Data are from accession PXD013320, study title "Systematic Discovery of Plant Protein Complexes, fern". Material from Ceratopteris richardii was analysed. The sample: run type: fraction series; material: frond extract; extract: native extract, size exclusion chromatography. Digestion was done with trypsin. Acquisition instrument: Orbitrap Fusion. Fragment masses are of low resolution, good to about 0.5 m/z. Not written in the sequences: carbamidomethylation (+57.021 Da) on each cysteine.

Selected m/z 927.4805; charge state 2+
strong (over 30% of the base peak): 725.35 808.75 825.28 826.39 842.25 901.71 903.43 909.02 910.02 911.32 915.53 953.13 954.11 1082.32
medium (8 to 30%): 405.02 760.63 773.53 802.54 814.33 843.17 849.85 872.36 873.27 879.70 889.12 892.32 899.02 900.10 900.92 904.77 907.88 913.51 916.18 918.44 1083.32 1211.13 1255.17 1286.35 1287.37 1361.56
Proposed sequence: GIYAYGFEKPSPIQQR, near certain
Molecular formula: C86H128N22O24
Matched intensity: 32%
Bonds covered: 8 of 15
Neutral mass: 1852.946 Da
Order not shown by the fragments: G6-F7, P10-R16
Assignments:
825.28 → y7
1082.32 → y9
953.13 → y8
842.25 → y14++
725.35 → y12++
1286.35 → y11
899.02 → y15++
918.44 → p-H2O++
1287.37 → y11 isotope
760.63 → y13++
405.02 → b4
1083.32 → y9 isotope